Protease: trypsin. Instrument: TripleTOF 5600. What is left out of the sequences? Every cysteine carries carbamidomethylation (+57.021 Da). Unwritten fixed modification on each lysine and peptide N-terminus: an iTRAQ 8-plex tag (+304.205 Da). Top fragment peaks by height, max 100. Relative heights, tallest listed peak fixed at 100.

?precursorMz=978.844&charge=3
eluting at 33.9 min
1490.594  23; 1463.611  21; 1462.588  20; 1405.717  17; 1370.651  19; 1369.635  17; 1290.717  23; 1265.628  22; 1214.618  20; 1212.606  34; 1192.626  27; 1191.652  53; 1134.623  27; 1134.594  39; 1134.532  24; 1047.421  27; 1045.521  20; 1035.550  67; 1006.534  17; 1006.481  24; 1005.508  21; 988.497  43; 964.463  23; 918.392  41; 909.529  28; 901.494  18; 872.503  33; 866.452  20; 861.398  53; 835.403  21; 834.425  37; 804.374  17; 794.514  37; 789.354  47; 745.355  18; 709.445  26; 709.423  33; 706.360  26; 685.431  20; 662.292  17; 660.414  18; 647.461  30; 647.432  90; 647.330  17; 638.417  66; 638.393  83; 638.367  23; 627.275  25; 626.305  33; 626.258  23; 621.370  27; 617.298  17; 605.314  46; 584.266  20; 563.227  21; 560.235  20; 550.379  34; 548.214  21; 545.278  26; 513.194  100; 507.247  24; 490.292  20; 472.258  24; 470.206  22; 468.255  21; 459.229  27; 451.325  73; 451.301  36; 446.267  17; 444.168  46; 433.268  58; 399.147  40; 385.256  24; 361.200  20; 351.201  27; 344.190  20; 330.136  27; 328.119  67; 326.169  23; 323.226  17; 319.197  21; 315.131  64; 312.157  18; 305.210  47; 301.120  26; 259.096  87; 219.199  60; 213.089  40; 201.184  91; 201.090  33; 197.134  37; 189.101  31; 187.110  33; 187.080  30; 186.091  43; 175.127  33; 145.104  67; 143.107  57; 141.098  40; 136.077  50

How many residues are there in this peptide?
The peptide is 24 residues long.

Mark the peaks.
y6 638.393 | y7 709.445 | y8 872.503 | y9 1035.550 | y10 1134.623 | y11 1191.652 | y12 1290.717 | b1 433.268 | b2 490.292 | b3 605.314 | b4 706.360 | b5 834.425 | b9 1265.628 | y6-NH3 621.370 | b7-H2O 988.497 | imm. Y 136.077 | cleaved tag 305.210

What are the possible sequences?
QGDTQTAQMYTDVGVYYAPGPVLR
Confidence: almost certain

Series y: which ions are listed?
y6, y7, y8, y9, y10, y11 and y12.

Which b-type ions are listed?
b1, b2, b3, b4, b5 and b9.

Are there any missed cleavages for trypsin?
No missed cleavages.